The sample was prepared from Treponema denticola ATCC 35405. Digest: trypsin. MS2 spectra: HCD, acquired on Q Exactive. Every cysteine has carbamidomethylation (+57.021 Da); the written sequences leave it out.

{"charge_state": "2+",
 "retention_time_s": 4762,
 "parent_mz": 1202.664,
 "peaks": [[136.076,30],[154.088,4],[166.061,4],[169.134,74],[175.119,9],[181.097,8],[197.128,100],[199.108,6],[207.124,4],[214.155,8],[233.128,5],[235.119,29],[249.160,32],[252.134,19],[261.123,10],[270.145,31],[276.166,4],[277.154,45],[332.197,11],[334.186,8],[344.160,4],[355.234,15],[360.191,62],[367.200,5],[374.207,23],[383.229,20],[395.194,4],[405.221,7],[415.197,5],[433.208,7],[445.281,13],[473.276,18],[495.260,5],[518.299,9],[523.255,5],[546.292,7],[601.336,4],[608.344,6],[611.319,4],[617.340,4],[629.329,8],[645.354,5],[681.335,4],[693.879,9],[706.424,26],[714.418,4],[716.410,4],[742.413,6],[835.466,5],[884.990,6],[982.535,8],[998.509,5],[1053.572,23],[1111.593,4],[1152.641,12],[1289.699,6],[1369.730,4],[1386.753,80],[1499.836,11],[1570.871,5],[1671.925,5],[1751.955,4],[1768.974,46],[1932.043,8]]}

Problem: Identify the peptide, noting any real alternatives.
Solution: LYPVYPTALPHVAFEGFLITR (confidence 99%)

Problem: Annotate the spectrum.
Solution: 175.119: y1 | 276.166: y2 | 706.424: y6 | 835.466: y7 | 982.535: y8 | 1053.572: y9 | 1152.641: y10 | 1289.699: y11 | 645.354: y11(2+) | 1386.753: y12 | 693.879: y12(2+) | 1499.836: y13 | 1570.871: y14 | 1671.925: y15 | 1768.974: y16 | 884.990: y16(2+) | 1932.043: y17 | 277.154: b2 | 374.207: b3 | 473.276: b4 | 1369.730: y12-NH3 | 1751.955: y16-NH3 | 249.160: a2 | 445.281: a4 | 169.134: int. PV-CO | 181.097: int. PT-H2O | 197.128: int. PV | 199.108: int. PT | 207.124: int. PH-CO | 233.128: int. YP-CO | 235.119: int. PH | 252.134: int. PTA-H2O | 261.123: int. YP | 270.145: int. PTA | 334.186: int. PHV | 360.191: int. YPV | 383.229: int. PTAL | 405.221: int. PHVA | 433.208: int. YPTA | 523.255: int. YPVY | 617.340: int. PTALPH | 629.329: int. PVYPTA | 681.335: int. PHVAFE | 136.076: imm Y

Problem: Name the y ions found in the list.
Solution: y1, y2, y6, y7, y8, y9, y10, y11, y12, y13, y14, y15, y16 and y17.

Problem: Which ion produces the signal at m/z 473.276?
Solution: That peak, m/z 473.276, is b4: the first 4 residues (LYPV), charge 1+.

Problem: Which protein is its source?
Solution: Flagellar filament outer layer protein (flaA, Q73M00), residues 243 to 263.